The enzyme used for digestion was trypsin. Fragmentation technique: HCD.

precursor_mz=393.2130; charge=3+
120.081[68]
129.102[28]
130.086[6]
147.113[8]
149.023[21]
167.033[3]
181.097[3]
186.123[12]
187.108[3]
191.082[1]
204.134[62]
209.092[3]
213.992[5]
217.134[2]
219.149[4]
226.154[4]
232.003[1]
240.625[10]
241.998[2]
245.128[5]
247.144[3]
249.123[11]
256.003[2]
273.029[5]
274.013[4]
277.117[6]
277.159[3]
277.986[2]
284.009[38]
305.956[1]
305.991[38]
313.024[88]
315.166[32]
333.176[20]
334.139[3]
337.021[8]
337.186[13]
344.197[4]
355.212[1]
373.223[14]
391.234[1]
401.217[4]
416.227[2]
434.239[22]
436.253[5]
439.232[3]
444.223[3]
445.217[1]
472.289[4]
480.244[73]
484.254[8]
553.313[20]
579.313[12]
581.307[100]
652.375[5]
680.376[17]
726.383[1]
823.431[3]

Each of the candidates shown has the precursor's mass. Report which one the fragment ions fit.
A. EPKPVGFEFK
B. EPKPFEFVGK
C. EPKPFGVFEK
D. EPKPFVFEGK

D, that is, EPKPFVFEGK. Matching b and y ions: 3 for A, 5 for B, 4 for C and 8 for D.

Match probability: 0.99
Peak identities:
* 147.113 = y1
* 204.134 = y2
* 333.176 = y3
* 480.244 = y4
* 240.625 = y4 2+
* 579.313 = y5
* 726.383 = y6
* 823.431 = y7
* 129.102 = y1-H2O
* 130.086 = y1-NH3
* 186.123 = y2-H2O
* 187.108 = y2-NH3
* 315.166 = y3-H2O
* 209.092 = b2-H2O
* 337.186 = b3-H2O
* 434.239 = b4-H2O
* 581.307 = b5-H2O
* 680.376 = b6-H2O
* 217.134 = PF-CO internal
* 219.149 = FV-CO internal
* 226.154 = PK internal
* 245.128 = PF internal
* 247.144 = FV internal
* 249.123 = FE-CO internal
* 277.117 = FE internal
* 334.139 = FEG internal
* 344.197 = PFV internal
* 373.223 = KPF internal
* 472.289 = KPFV internal
* 120.081 = Imm-F